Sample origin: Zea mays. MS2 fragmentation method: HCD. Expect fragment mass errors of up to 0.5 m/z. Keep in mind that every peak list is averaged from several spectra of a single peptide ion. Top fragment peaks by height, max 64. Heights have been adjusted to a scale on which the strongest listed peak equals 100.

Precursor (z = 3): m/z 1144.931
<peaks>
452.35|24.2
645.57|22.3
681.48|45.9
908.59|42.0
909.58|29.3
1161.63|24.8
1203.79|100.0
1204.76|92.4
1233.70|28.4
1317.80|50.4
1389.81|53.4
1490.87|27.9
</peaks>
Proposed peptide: VELQYLHDYAGVNASIGLTANPVVNLSAAFGTK
Estimated confidence: tentative, 60%
Could also be: none close
Annotated peaks: y12 (1203.79) | y12 M+1 (1204.76) | y13 (1317.80) | y7 (681.48) | y9 (908.59) | y9 M+1 (909.58) | b29++ (1490.87) | b9 (1161.63) | y4 (452.35) | b11++ (645.57)